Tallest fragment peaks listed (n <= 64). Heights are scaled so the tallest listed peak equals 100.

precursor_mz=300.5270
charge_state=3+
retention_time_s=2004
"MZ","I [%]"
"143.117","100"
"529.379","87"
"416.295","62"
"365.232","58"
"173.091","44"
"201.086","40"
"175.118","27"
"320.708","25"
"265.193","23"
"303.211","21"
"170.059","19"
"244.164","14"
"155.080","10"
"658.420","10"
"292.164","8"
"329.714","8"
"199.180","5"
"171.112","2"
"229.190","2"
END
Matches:
* GIAEILKR, 99%
PTMs: none
Elemental formula: C40H74N12O11
Monoisotopic mass: 898.5600 Da
Explained intensity: 90%
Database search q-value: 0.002
Precursor neutral mass: 898.559 Da
Fragment ions: 143.117 a2, 529.379 y4, 416.295 y3, 365.232 y6 2+, 173.091 internal AE-CO, 201.086 internal AE, 175.118 y1, 320.708 y5-H2O 2+, 265.193 y4 2+, 303.211 y2, 658.420 y5, 329.714 y5 2+, 171.112 b2

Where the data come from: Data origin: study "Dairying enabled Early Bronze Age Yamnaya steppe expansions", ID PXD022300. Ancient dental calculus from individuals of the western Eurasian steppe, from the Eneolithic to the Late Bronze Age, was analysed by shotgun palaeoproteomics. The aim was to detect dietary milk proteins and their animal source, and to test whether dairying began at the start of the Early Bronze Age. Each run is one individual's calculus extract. Experimental condition: organism: Homo sapiens; material: dental calculus (ancient). Digestion: trypsin. Note that the instrument was Q Exactive HF.